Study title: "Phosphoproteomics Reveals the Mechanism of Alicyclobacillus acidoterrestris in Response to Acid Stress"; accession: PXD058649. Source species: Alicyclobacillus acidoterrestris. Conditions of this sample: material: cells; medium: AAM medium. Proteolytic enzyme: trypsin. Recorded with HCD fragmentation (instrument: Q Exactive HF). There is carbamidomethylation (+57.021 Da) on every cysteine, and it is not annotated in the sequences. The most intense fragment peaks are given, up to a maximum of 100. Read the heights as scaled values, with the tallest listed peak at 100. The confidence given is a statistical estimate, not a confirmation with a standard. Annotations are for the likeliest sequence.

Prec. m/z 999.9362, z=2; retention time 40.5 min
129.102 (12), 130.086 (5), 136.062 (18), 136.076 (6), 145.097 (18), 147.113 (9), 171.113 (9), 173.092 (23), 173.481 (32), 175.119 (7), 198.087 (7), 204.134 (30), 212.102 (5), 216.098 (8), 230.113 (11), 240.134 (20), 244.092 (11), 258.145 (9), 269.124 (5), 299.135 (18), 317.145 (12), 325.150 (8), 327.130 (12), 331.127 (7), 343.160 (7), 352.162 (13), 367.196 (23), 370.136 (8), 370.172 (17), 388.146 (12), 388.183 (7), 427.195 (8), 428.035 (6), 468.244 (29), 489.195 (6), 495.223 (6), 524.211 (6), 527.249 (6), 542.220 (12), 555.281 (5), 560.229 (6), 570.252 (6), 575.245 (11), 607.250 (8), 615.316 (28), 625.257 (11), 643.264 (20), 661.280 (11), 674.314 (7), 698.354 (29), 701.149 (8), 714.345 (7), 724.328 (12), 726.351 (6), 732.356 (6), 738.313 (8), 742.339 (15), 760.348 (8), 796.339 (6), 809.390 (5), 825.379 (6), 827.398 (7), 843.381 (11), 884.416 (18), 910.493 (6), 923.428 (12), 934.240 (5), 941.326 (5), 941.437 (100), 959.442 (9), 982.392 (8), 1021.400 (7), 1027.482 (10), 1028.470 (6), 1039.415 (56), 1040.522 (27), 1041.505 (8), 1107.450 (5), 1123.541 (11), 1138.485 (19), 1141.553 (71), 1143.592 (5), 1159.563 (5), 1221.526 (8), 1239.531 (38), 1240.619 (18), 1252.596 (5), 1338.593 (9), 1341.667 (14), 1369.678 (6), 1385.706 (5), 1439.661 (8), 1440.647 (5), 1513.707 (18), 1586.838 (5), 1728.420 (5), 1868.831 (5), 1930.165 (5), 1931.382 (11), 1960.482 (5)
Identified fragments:
- 147.113: y1 +K
- 204.134: y2 +G
- 367.196: y3 +Y
- 468.244: y4 +T
- 615.316: y5 +F
- 796.339: y6 +T(+79.97)
- 982.392: y8 +GE
- 1039.415: y9 +G
- 1138.485: y10 +V
- 1239.531: y11 +T
- 1338.593: y12 +V
- 1439.661: y13 +T
- 173.092: b2 +TA
- 230.113: b3 +G
- 317.145: b4 +S
- 388.183: b5 +A
- 560.229: b7 +GD
- 661.280: b8 +T
- 760.348: b9 +V
- 129.102: y1-H2O
- 130.086: y1-NH3
- 698.354: y6-H3PO4
- 827.398: y7-H3PO4
- 884.416: y8-H3PO4
- 941.437: y9-H3PO4
- 1021.400: y9-H2O
- 1141.553: y11-H3PO4
- 1221.526: y11-H2O
- 1240.619: y12-H3PO4
- 1341.667: y13-H3PO4
- 1513.707: y15-H3PO4
- 212.102: b3-H2O
- 299.135: b4-H2O
- 370.172: b5-H2O
- 427.195: b6-H2O
- 542.220: b7-H2O
- 643.264: b8-H2O
- 742.339: b9-H2O
- 843.381: b10-H2O
- 145.097: a2
- 732.356: a9
- 198.087: int(AGS-H2O)
- 216.098: int(AGS)
- 240.134: int(TVG-H2O)
- 244.092: int(AGD)
- 258.145: int(TVG)
- 331.127: int(SAGD)
- 343.160: int(VGGE)
- 136.076: imm(Y)
Call: TAGSAGDTVTVGGET(+79.97)FTYGK, probability 0.99
Precursor mass error: -2.0 ppm | Explained intensity: 67% | Species: Alicyclobacillus acidoterrestris | Neutral mass: 1997.858 Da | Specificity: one end was not made by the enzyme